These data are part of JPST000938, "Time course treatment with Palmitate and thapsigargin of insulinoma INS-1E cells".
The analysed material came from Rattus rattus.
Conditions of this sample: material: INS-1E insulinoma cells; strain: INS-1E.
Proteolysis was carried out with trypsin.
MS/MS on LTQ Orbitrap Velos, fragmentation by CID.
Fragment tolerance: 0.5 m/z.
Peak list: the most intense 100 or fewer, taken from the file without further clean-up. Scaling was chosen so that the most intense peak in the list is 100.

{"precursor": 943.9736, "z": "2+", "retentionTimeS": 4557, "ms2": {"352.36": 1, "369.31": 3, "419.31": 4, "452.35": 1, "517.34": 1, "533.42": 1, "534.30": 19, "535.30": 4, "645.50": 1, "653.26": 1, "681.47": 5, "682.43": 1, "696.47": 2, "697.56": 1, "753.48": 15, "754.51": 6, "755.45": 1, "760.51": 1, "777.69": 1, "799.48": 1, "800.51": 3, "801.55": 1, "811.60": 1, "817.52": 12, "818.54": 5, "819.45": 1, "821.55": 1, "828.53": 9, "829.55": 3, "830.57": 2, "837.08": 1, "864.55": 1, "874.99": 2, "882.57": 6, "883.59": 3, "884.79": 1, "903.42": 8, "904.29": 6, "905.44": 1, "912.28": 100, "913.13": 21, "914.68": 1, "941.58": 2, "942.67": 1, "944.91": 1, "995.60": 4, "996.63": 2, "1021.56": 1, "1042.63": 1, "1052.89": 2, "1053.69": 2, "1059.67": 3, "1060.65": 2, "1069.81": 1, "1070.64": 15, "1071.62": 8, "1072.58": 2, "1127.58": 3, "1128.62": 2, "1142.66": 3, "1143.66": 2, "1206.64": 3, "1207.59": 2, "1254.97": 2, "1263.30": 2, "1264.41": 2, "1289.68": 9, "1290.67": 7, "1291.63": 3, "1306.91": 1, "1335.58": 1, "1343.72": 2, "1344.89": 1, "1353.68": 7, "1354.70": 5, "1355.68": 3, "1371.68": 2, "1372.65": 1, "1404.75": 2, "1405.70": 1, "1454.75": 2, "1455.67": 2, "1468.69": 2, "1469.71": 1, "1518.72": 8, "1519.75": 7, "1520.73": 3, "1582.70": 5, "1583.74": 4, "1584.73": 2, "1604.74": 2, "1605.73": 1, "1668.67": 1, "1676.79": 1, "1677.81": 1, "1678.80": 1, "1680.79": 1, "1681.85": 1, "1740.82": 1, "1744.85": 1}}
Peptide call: [iTRAQ8plex]-NDFFLEGPFM[Oxidation]PPR
ID confidence: 99%
PTMs: an iTRAQ 8-plex tag on the N-terminus and oxidation on M10 | Elemental formula: C81[13C]7H127N20[15N]O23S | Monoisotopic mass: 1885.9340 Da | Precursor error: -0.7 ppm | Intensity explained: 27% | Bond coverage: 8 of 12 | Residues whose order the peaks leave open: P8-M10, P11-R13
Labelled peaks: 369.31 y3+ +PPR, 817.52 y7+, 1059.67 y9+ +LE, 419.31 b1+ +[iTRAQ8plex]-N, 534.30 b2+ +D, 681.47 b3+ +F, 828.53 b4+ +F, 941.58 b5+ +L, 1070.64 b6+ +E, 1127.58 b7+ +G, 1518.72 b10+ +PFM[Oxidation], 535.30 b2+ isotope, 682.43 b3+ isotope, 818.54 y7+ isotope, 829.55 b4+ isotope, 942.67 b5+ isotope, 1060.65 y9+ isotope, 1071.62 b6+ isotope, 1128.62 b7+ isotope, 1519.75 b10+ isotope